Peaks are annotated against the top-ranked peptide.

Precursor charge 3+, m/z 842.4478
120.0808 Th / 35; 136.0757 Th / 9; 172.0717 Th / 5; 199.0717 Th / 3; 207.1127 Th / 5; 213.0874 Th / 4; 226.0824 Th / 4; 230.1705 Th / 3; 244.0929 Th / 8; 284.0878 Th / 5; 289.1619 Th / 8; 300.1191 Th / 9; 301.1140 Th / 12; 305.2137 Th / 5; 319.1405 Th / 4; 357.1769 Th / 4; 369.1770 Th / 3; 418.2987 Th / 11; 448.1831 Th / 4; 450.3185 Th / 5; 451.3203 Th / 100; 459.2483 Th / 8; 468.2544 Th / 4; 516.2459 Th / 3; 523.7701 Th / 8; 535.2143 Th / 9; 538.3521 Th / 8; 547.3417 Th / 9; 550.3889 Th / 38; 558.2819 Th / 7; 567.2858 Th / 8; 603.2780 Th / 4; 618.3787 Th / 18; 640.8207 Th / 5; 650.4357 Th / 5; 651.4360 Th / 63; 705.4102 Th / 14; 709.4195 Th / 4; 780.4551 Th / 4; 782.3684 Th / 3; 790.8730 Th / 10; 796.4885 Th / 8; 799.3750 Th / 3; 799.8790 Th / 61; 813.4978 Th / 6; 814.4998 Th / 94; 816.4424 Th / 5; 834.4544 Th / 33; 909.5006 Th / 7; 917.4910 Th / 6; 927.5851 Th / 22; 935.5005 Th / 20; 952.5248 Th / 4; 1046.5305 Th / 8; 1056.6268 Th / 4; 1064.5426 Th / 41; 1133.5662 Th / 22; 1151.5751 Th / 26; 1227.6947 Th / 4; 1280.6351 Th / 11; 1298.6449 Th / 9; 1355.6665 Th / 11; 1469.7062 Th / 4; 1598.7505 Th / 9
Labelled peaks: 451.3203 = y1, 550.3889 = y2, 651.4360 = y3, 814.4998 = y4, 927.5851 = y5, 1056.6268 = y6, 1227.6947 = y8, 418.2987 = b1, 547.3417 = b2, 618.3787 = b3, 705.4102 = b4, 834.4544 = b5, 935.5005 = b6, 1064.5426 = b7, 1151.5751 = b8, 1298.6449 = b9, 1355.6665 = b10, 1469.7062 = b11, 1598.7505 = b12, 796.4885 = y4-18, 816.4424 = b5-18, 917.4910 = b6-18, 1046.5305 = b7-18, 1133.5662 = b8-18, 1280.6351 = b9-18, 172.0717 = internal-GN, 226.0824 = internal-NE-18, 244.0929 = internal-NE, 301.1140 = internal-GNE, 319.1405 = internal-FGN, 357.1769 = internal-NEI, 448.1831 = internal-FGNE, 120.0808 = imm. F, 136.0757 = imm. Y, 305.2137 = tag ion
Assignment: [TMTpro]-LEASETESFGNEIYTVK[TMTpro] - 99%
Chemical formula: C100[13C]14H179N21[15N]4O38
Calculated mass: 2524.3194 Da
Explained intensity: 76%
Cleavages seen: 16 of 16
Source protein: mRNA cap guanine-N(7) methyltransferase (Rnmt, Q9D0L8)
Taxon: Mus musculus
Order taken from the database: none

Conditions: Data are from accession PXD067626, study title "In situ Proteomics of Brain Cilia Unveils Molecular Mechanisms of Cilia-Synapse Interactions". organism=Mus musculus. Sample conditions: extract: streptavidin-enriched biotinylated proteins. Proteins were subjected to digestion with trypsin. How were the ions fragmented? By HCD.